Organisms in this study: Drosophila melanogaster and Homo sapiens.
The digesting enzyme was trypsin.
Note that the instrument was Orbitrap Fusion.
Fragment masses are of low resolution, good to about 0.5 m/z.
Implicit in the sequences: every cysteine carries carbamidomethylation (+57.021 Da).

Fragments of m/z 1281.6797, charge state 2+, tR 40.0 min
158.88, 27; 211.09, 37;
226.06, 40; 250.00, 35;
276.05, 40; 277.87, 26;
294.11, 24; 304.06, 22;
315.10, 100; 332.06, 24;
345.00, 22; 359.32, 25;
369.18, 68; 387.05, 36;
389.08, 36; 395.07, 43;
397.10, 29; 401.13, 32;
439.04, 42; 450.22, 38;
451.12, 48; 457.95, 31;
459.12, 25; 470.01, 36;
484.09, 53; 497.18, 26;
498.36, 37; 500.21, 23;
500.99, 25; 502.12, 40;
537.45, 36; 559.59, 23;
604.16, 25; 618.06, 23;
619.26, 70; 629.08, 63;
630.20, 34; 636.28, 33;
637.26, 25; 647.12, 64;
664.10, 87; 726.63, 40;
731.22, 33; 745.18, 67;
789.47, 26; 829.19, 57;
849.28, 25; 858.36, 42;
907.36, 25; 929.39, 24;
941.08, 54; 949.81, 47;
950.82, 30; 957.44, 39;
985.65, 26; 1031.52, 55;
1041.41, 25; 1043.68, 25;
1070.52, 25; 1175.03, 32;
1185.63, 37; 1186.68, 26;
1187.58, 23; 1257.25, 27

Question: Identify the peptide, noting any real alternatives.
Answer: SVAENYPLTTTTVDLVINEIIEK (99%)

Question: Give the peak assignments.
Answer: a2 158.88 | y2 276.05 | b4 387.05 | y3 389.08 | b5-NH3 484.09 | b5 500.99 | y4 502.12 | b6-NH3 647.12 | b6 664.10 | y6 745.18 | y7 858.36 | y8 957.44 | y18 2+ 1031.52 | y9 1070.52 | y10 1185.63 | y10 iso1 1186.68